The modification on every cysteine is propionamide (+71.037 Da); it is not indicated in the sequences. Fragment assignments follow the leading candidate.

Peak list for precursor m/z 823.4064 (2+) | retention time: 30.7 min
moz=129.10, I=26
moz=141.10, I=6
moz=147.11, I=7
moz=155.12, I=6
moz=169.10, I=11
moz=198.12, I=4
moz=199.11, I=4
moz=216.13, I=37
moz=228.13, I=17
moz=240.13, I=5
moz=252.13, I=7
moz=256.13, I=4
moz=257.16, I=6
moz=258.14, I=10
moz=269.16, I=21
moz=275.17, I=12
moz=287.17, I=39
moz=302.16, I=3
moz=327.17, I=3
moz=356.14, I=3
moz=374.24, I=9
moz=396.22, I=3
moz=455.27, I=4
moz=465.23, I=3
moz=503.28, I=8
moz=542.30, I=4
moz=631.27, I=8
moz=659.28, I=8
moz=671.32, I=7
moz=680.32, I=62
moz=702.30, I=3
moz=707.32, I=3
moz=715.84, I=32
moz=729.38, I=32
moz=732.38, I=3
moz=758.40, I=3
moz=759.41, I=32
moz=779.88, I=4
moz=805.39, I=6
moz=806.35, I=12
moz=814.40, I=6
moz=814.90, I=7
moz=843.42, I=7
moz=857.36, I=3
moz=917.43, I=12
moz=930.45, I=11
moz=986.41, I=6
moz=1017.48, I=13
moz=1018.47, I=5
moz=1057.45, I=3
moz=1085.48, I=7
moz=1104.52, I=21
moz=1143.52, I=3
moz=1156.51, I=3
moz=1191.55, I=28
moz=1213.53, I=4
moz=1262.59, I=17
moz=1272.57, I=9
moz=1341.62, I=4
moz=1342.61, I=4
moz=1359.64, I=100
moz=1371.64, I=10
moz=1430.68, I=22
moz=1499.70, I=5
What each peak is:
y1-H2O: 129.10
AP-CO internal: 141.10
y1: 147.11
AP internal: 169.10
b2-H2O: 198.12
b2-NH3: 199.11
b2: 216.13
VQ internal: 228.13
APA internal: 240.13
PAS internal: 256.13
y2-H2O: 257.16
y2-NH3: 258.14
b3-H2O: 269.16
y2: 275.17
b3: 287.17
APAS internal: 327.17
PEE internal: 356.14
y3: 374.24
y4: 503.28
b6: 542.30
y13-H2O++: 671.32
y13++: 680.32
y14-NH3++: 707.32
y14++: 715.84
y6: 729.38
p-H2O++: 814.40
p-NH3++: 814.90
y7: 843.42
b10: 917.43
y8: 930.45
y9: 1017.48
y10: 1104.52
b12: 1143.52
y11: 1191.55
y12: 1262.59
b13: 1272.57
y13-NH3: 1342.61
y13: 1359.64
b14: 1371.64
y14: 1430.68
b15: 1499.70
Interpretation: SKAPASSSSNPEEVQK, 0.99
Mass error: +1.7 ppm
Matched intensity: 82%
Cleavages seen: 13 of 15
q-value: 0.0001
Source protein: Kanadaptin (SLC4A1AP, Q9BWU0)
Position in protein: 33-48
Protein's organism: Homo sapiens
Measured neutral mass: 1644.798 Da
Residues whose order the peaks leave open: S1-K2, P11-E12

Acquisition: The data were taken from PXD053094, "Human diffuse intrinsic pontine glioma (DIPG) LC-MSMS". Organism(s): Homo sapiens. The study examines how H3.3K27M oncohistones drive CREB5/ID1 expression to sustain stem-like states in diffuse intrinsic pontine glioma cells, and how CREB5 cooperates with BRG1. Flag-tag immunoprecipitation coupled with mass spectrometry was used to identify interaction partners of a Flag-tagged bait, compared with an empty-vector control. Sample conditions: material: anti-Flag immunoprecipitate from whole-cell lysate; extract: Flag affinity pull-down, SDS-PAGE gel bands. Peptides were produced with trypsin as the protease. Precursors were fragmented using HCD; instrument: Q Exactive HF.